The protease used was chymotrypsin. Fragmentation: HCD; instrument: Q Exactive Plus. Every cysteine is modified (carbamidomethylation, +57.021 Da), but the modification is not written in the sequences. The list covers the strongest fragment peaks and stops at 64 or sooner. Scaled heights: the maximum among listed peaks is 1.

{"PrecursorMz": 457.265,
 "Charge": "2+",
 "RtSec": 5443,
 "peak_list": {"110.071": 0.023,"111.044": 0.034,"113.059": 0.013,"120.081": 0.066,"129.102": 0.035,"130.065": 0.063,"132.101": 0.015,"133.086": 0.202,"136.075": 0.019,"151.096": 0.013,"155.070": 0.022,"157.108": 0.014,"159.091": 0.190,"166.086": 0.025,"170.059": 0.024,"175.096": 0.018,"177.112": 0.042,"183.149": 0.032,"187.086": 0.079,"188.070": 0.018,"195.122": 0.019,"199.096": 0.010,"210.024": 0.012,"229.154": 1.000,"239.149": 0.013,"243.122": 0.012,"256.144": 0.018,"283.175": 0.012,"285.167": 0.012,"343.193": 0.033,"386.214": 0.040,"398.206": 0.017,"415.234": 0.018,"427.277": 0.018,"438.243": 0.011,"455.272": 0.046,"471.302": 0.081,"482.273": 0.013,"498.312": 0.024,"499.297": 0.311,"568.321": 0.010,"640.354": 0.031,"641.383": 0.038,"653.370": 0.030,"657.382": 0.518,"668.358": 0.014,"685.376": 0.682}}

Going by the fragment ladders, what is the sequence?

Precursor record: m/z 457.265 | charge 2+ | neutral mass 912.515 Da.

y series read C-terminus first; origin at water plus a proton (19.018):
y1 132.101: +113.083 = L/I
y2 229.154: +97.053 = P
y3 415.234: +186.080 = W
From the last y ion to the whole peptide (MH+): 498.29 = an open gap

Series: b; read from: N-terminus; start: a proton (1.007):
b2 285.167: +284.160 = possibly Q + R
b3 386.214: +101.047 = T
b4 499.297: +113.083 = L/I
b5 685.376: +186.079 = W
Gap between the last b ion and the whole peptide (MH+, less water): 210.14 = possibly L/I + P

Result: <gap 284.160>TLWPL, incomplete where a mass is shown. Any L could be I.

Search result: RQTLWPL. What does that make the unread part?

RQ accounts for the 284.160 gap (calc. 284.160).
The whole peptide comes to 912.518 Da, against 912.515 measured.

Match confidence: very high
Interpreted peaks:
132.101,y1 +L
229.154,y2 +P
415.234,y3 +W
285.167,b2 +RQ
386.214,b3 +T
499.297,b4 +L
685.376,b5 +W
343.193,b5^2
482.273,b4-NH3
471.302,a4
657.382,a5
159.091,imm. W